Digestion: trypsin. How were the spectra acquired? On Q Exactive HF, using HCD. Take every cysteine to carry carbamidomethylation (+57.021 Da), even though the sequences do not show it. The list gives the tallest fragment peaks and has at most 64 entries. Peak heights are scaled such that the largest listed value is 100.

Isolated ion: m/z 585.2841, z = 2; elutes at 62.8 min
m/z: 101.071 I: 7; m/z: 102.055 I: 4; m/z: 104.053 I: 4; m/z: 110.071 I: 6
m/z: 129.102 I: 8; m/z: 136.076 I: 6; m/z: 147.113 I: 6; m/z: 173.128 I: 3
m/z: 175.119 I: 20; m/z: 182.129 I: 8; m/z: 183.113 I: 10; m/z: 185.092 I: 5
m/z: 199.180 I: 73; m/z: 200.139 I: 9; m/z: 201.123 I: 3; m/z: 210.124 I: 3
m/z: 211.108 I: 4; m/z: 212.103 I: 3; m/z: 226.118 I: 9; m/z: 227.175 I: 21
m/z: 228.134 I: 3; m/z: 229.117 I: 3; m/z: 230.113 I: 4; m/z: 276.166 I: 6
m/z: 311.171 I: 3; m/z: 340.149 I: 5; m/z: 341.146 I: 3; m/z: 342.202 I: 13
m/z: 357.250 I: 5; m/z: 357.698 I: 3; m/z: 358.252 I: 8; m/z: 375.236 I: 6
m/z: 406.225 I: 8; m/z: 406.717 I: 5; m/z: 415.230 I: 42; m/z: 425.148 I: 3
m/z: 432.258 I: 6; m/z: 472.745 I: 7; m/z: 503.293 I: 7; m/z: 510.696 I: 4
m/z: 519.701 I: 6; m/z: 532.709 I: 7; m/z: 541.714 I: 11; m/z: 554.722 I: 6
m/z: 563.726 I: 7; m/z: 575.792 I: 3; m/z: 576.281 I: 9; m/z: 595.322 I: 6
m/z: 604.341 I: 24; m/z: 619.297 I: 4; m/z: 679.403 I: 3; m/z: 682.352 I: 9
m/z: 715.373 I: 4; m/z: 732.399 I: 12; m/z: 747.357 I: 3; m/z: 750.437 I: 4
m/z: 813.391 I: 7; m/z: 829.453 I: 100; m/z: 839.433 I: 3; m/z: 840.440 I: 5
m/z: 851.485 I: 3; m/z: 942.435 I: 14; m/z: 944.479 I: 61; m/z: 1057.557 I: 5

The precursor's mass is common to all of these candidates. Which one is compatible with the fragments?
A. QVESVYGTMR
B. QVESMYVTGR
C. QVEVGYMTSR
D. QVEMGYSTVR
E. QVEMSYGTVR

QVEMSYGTVR, labeled E.

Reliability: 99%
Assigned peaks:
a1	101.071
imm. E	102.055
imm. M	104.053
imm. Y	136.076
y1	175.119
a2	200.139
b2-H2O	210.124
b2-NH3	211.108
b2	228.134
b3-NH3	340.149
y3	375.236
y4-NH3	415.230
y4	432.258
parent-H2O^2+	576.281
y5	595.322
y6	682.352
y7	813.391
y8	942.435
Probably mixed in: LIDPQTQVTR/2 at m/z 585.83, with b2 227.175, y2 276.166, b3 342.202, y4 503.293, y5 604.341, y6 732.399, y7 829.453, y8 944.479, y9 1057.557